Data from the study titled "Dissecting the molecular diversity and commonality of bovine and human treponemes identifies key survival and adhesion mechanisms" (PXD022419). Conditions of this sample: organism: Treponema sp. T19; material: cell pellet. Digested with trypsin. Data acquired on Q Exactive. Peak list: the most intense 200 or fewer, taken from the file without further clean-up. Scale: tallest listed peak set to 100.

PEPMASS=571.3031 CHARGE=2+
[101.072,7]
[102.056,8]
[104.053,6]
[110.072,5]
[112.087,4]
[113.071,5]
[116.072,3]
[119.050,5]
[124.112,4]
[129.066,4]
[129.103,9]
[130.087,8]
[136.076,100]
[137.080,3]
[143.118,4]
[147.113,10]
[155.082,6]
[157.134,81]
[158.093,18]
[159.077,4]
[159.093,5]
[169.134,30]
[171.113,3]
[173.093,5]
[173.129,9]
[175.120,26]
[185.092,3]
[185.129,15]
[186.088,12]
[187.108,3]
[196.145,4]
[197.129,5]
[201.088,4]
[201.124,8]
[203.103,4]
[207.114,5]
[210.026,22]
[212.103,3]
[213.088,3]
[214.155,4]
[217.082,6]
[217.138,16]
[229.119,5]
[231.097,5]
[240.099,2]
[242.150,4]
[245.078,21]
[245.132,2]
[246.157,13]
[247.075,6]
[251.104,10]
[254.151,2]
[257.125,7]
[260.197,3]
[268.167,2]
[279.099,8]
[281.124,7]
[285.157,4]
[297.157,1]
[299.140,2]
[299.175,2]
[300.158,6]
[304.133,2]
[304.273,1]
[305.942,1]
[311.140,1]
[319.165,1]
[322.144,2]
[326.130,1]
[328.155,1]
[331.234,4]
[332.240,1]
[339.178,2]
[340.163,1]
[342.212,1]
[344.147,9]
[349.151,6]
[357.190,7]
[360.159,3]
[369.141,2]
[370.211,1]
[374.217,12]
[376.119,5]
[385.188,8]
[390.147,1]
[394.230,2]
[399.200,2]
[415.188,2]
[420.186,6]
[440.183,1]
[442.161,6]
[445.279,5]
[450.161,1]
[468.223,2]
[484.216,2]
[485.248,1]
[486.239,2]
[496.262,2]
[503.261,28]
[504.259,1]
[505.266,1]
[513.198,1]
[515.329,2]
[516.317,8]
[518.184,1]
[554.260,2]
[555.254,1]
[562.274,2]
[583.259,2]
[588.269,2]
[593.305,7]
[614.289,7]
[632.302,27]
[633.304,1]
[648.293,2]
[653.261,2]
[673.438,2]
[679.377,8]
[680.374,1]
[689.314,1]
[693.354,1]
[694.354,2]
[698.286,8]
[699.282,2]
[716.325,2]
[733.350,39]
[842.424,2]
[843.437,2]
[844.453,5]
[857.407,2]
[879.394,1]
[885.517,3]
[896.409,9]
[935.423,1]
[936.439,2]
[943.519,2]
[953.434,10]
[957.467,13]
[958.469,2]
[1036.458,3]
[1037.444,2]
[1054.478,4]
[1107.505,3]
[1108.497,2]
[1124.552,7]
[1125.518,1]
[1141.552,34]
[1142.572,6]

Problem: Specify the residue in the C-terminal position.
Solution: Residue: lysine (K).

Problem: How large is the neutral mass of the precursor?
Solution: Evaluating 2 × (m/z − 1.00728) gives 1140.592 Da.

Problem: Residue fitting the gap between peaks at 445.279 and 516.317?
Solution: A difference of 71.038 is observed; it matches alanine (A), residue mass 71.037.

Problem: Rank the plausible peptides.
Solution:
1) AIDYYANAIK - 0.99

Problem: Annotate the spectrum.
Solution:
129.103  y1-H2O
130.087  y1-NH3
136.076  immonium Y
137.080  immonium Y M+1
147.113  y1
157.134  a2
185.129  b2
257.125  int(ANA)
260.197  y2
300.158  b3
331.234  y3
332.240  y3 M+1
349.151  int(YAN)
370.211  int(ANAI)
420.186  int(YANA)
442.161  int(DYY)
445.279  y4
513.198  int(DYYA)
516.317  y5
679.377  y6
680.374  y6 M+1
957.467  y8
958.469  y8 M+1
Probably co-isolated: LMDEVATGYTEEQAR (3+, m/z 571.60): y1 175.120, b2 245.132, y2 246.157, b3 360.159, y3 374.217, y4 503.261, b5 588.269, y5 632.302, y6 733.350, y7 896.409, y8 953.434, y9 1054.478, y10 1125.518